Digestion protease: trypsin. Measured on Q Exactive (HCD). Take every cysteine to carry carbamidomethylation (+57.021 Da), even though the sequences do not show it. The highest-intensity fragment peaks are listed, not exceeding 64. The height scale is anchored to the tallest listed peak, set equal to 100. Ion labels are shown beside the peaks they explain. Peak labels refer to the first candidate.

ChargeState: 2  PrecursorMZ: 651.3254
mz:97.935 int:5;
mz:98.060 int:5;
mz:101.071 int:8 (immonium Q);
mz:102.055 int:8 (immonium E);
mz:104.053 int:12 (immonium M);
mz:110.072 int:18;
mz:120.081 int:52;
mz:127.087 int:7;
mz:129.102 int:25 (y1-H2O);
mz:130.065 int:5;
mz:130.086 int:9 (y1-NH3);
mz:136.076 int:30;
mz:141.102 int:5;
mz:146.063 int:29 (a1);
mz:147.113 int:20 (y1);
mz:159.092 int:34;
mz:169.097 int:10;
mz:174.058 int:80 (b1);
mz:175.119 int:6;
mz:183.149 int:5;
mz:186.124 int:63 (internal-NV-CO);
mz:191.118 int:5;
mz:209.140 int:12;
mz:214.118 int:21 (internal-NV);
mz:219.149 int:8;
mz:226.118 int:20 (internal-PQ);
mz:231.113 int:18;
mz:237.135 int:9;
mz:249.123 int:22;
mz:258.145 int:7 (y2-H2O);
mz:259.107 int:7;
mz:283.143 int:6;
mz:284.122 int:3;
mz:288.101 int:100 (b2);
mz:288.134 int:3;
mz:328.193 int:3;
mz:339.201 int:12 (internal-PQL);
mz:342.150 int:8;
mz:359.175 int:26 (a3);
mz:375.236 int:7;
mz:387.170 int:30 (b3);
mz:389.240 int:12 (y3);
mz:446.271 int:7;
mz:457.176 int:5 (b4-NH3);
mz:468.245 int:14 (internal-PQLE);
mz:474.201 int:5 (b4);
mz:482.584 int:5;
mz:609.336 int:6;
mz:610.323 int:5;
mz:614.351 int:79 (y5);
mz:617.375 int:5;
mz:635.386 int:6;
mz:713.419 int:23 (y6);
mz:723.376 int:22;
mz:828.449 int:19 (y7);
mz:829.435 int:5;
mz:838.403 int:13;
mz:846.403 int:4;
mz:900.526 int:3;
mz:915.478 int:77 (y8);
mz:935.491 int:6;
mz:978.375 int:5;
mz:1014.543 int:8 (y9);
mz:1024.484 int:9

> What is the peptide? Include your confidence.
(+42.01)-MNVSDVPQLEK
Confidence in the match: very strong, 99%
Likely interfering peptide: EFWDNYASIR, charge 2, m/z 650.80; its peaks: y1 175.119, y3 375.236, y4 446.271, y5 609.336, y6 723.376, y7 838.403, y8 1024.484